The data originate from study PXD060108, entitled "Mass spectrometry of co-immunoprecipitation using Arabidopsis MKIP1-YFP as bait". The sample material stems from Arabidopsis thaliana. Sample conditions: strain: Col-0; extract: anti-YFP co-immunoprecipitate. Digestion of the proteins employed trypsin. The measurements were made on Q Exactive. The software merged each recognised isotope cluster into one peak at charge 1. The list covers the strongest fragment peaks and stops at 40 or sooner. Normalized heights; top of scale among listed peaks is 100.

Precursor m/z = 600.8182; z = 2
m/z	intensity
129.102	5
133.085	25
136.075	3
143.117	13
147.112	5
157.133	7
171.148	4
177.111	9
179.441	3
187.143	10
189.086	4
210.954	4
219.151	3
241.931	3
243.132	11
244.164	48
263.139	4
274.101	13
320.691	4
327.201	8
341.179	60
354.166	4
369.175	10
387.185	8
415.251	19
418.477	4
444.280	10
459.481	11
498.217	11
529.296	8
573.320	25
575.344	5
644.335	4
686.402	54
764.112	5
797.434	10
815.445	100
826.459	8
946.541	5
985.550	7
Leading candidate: WQEALESIPK
Est. probability: 75%
Close rivals: WQAELESIPK (confidence 20%)
The peaks leave doubt about the order of one residue pair.
Precursor neutral mass: 1199.622 Da
Fragment ions, taking the likeliest candidate: 129.10 y1-H2O; 147.11 y1; 244.16 y2; 444.28 y4; 573.32 y5; 686.40 y6